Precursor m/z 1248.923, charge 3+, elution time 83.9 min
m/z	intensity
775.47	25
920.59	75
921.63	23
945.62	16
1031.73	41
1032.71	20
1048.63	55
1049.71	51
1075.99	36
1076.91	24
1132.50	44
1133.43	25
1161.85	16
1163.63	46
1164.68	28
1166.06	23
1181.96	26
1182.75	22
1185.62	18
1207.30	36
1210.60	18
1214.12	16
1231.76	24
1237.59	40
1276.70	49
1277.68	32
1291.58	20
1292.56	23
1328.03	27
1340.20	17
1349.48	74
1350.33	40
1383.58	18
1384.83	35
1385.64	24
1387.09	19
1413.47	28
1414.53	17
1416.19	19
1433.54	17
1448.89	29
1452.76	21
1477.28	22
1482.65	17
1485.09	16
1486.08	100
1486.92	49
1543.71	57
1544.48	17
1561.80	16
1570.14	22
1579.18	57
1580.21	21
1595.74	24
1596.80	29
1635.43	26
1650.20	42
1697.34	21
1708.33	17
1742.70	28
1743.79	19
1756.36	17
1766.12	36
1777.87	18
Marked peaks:
775.47  b(7)
920.59  y(7)
921.63  y(7) isotope
1048.63  y(8)
1075.99  y(17)(2+)
1132.50  y(18)(2+)
1163.63  y(9)
1164.68  y(9) isotope
1181.96  y(19)(2+)
1276.70  y(10)
1277.68  y(10) isotope
1291.58  b(22)(2+)
1328.03  y(21)(2+)
1340.20  b(23)-H2O(2+)
1349.48  b(23)(2+)
1383.58  b(12)
1384.83  y(22)(2+)
1413.47  b(24)(2+)
1452.76  b(25)-H2O(2+)
1482.65  b(13)
1486.08  y(24)(2+)
1543.71  y(25)(2+)
1579.18  y(26)(2+)
1595.74  b(14)
1596.80  b(14) isotope
1742.70  b(15)
1743.79  b(15) isotope
1756.36  y(29)-H2O(2+)
Call: SKDEEADSDNYEVLFNLEELKLDQPFIDC[+57.0215]IR (prob. 0.90)
Mods: carbamidomethylation on C29
Elemental formula: C163H250N40O59S
Theoretical neutral mass: 3743.7513 Da
Matched intensity: 53%
Cleavages seen: 13 of 30
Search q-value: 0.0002
Species: Mus musculus

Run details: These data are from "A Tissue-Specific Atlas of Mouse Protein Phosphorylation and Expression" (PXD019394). The sample originates from Mus musculus. Experimental condition: run type: fraction series; material: brain; extract: whole proteome, in-gel tryptic digest; fraction: 7. The sample was digested using trypsin. Acquisition details: instrument LTQ Orbitrap, fragmentation CID. Fragment tolerance: 0.5 m/z.